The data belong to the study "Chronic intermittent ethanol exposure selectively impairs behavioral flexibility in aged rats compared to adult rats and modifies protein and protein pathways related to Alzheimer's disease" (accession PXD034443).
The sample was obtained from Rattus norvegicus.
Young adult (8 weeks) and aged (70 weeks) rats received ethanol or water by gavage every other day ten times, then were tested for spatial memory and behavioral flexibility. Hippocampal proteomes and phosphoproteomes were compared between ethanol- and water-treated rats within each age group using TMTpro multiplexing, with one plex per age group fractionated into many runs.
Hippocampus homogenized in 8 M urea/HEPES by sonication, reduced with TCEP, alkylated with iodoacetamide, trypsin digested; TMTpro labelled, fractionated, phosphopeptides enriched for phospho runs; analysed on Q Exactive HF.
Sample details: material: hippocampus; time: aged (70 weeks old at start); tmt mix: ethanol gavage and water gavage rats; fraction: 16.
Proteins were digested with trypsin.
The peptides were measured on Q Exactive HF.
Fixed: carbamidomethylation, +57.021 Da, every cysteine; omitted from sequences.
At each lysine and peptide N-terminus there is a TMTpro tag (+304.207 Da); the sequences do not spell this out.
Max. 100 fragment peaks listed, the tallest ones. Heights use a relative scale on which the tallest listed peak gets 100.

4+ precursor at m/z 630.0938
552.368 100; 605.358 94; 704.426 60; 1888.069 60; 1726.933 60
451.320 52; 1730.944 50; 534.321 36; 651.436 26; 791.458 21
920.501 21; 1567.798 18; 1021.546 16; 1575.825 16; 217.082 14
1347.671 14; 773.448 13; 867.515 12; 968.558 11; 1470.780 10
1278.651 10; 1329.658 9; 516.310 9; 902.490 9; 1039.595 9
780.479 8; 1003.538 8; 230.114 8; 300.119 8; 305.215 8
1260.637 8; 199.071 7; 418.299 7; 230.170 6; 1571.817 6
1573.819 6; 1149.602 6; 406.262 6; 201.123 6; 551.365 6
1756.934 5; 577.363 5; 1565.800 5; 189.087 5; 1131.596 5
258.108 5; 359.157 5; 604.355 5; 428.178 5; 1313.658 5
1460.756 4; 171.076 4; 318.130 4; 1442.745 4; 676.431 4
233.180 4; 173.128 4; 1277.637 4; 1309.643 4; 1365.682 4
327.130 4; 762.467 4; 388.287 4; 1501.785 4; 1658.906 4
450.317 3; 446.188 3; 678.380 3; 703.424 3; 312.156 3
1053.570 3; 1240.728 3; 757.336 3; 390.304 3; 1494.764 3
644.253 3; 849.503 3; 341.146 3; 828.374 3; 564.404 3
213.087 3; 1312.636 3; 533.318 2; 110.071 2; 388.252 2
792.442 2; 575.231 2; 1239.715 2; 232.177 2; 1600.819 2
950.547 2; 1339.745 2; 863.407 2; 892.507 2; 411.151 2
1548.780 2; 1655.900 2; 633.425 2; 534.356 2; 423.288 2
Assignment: TQAVSETQESLATSEVTK
Match probability: 0.99
Intensity explained: 64%; Bonds covered: 17 of 17; Observed mass: 2516.346 Da; Residues the ladder does not order: none
Assigned peaks:
451.320 y1
552.368 y2
651.436 y3
780.479 y4
867.515 y5
968.558 y6
1039.595 y7
1239.715 y9
406.262 b1
534.321 b2
605.358 b3
704.426 b4
791.458 b5
920.501 b6
1021.546 b7
1149.602 b8
1278.651 b9
1365.682 b10
534.356 y2-H2O
633.425 y3-H2O
762.467 y4-H2O
849.503 y5-H2O
950.547 y6-H2O
516.310 b2-H2O
773.448 b5-H2O
902.490 b6-H2O
1003.538 b7-H2O
1131.596 b8-H2O
1260.637 b9-H2O
1347.671 b10-H2O
1460.756 b11-H2O
577.363 a3
676.431 a4
892.507 a6
171.076 TS-H2O internal
173.128 SL-CO internal
189.087 TS internal
199.071 SE-H2O internal
201.123 SL internal
217.082 SE internal
230.114 TQ internal
258.108 QE internal
300.119 SET-H2O internal
318.130 SET internal
341.146 ETQ-H2O internal
359.157 ETQ internal
446.188 SETQ internal
305.215 whole tag
1240.728 y9 isotope